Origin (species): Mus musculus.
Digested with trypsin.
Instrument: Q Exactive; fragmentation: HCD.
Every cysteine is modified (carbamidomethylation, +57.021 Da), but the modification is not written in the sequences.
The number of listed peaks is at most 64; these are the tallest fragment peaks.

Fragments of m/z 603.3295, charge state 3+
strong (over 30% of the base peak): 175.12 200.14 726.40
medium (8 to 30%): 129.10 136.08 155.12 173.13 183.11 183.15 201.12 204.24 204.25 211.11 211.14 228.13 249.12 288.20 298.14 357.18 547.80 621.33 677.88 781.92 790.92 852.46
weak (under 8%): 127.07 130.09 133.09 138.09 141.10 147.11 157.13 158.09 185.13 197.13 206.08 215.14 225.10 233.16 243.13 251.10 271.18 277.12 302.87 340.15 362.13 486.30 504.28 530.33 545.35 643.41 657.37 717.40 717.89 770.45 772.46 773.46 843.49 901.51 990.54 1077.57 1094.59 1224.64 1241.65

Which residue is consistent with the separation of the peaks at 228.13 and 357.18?
With a residue mass of 129.04, glutamate (E) matches the gap of 129.05.

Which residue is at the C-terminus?
R (arginine).

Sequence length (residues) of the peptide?
Residue count: 15.

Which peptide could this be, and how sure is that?
NLEPLFSGYIETLRR (prob. 0.99)

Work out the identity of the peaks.
136.08: immonium Y
158.09: y1-17
175.12: y1
183.15: int. PL-28
197.13: int. TL-18
200.14: a2
211.11: b2-17
211.14: int. PL
215.14: int. TL
228.13: b2
243.13: int. LE
340.15: b3-17
357.18: b3
504.28: y8^2
545.35: y4
547.80: y9^2
621.33: y10^2
657.37: y5-17
677.88: y11^2
717.40: y12-18^2
717.89: y12-17^2
726.40: y12^2
770.45: y6-17
781.92: y13-18^2
790.92: y13^2
990.54: y8-17
1077.57: y9-17
1094.59: y9
1224.64: y10-17
1241.65: y10